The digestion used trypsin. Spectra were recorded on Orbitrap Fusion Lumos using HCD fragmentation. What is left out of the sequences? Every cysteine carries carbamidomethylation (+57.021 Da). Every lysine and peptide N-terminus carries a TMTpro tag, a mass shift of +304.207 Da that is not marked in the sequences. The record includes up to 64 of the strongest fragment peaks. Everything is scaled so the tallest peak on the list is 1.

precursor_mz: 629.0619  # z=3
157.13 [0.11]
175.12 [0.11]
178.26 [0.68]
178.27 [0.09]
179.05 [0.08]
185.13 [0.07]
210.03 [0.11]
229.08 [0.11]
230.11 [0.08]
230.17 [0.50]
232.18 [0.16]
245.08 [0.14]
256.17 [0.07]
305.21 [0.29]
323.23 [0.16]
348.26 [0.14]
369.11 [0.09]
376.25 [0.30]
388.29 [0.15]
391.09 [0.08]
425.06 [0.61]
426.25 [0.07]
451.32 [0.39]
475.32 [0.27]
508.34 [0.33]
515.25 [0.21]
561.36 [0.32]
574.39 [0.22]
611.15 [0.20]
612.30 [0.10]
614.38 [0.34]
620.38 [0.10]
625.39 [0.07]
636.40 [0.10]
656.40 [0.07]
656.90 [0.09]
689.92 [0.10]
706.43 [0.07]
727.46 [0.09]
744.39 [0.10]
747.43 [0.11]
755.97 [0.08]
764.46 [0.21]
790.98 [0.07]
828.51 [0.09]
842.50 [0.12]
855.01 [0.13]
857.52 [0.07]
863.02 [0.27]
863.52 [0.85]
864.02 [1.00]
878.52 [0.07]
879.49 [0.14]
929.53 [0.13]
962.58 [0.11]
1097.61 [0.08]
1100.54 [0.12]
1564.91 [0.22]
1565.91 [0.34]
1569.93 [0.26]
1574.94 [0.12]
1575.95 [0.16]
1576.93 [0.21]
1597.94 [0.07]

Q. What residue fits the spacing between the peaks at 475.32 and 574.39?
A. It works out to 99.07, which fits valine (V) (residue mass 99.07).

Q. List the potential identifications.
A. AVVKDQQGK
Confidence in the match: very high

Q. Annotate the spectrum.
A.
ion	m/z
y1	451.32
y2	508.34
y3	636.40
y4	764.46
y5	879.49
y6²⁺	656.40
b1	376.25
b2	475.32
b3	574.39
b5²⁺	561.36
b6²⁺	625.39
y4-NH3	747.43
a1	348.26
whole tag	305.21
y6²⁺ M+1	656.90

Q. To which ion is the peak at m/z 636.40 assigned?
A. What appears at m/z 636.40 is y3, namely the last 3 residues (QGK), charge 1+.

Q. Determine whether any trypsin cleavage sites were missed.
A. The enzyme failed to cut after K4, giving a count of 1.